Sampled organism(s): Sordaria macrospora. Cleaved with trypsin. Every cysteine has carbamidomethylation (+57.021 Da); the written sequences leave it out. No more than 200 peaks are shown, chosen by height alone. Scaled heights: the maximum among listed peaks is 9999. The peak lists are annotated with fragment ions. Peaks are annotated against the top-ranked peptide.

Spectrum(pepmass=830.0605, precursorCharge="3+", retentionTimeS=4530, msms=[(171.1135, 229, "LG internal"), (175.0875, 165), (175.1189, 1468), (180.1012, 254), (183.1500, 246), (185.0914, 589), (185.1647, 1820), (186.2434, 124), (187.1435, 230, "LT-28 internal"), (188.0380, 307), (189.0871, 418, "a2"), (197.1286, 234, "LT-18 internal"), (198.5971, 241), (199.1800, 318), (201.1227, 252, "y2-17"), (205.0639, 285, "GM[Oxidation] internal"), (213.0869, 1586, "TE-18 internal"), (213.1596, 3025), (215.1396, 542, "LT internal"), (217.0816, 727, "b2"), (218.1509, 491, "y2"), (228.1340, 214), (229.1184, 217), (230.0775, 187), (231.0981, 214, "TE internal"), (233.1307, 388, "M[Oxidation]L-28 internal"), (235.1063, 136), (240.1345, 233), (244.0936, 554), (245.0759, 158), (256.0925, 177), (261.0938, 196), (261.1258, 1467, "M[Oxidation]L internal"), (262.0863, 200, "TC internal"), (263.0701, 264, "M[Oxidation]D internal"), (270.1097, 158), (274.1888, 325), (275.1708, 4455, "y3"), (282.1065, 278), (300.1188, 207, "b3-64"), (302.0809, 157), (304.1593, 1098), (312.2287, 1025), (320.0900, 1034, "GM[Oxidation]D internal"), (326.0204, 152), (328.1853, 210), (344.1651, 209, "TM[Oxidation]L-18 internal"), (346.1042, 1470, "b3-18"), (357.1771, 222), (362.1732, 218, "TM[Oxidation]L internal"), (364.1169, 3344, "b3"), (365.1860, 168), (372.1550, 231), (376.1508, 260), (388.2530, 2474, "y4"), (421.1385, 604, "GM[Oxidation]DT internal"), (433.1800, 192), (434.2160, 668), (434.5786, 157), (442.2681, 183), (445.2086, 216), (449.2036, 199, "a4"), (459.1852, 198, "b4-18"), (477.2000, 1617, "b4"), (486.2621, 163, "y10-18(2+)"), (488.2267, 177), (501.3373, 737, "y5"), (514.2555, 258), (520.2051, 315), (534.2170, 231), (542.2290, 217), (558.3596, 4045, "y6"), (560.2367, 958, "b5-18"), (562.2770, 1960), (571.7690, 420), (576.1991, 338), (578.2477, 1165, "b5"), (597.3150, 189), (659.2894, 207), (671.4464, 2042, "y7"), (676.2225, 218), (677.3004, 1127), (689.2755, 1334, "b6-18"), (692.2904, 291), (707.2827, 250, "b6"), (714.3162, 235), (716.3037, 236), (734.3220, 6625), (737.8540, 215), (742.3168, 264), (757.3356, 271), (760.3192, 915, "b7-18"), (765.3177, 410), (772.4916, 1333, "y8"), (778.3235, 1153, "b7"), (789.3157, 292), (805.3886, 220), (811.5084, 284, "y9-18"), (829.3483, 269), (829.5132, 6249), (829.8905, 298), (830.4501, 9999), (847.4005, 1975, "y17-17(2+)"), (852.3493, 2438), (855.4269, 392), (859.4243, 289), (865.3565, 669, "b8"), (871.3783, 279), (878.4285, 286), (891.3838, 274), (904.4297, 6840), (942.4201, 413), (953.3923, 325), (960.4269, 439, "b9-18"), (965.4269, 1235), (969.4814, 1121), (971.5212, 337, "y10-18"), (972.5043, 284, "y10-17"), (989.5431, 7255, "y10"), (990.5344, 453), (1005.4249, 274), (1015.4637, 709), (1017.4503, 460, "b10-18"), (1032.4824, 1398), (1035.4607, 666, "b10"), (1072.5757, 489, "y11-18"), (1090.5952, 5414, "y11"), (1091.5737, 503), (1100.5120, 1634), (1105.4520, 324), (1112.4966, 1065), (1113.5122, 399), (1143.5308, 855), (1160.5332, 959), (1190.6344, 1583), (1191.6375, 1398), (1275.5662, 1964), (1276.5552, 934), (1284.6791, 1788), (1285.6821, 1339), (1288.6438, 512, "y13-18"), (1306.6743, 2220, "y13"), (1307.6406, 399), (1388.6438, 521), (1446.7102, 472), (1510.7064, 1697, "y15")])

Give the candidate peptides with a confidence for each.
DTM[Oxidation]LTEASLGM[Oxidation]DTTCGTLGLIGAK
Match confidence: very strong, 99%
Probable second peptide in the scan: VLVIDEADNMLDQQGLGDQCVR, charge 3, m/z 830.07; its peaks: y1 175.1189, b2 213.1596, y2 274.1888, b3 312.2287, y3 434.2160, y4 562.2770, y5 677.3004, y6 734.3220, y8 904.4297, b9 969.4814, y9 1032.4824, y11 1275.5662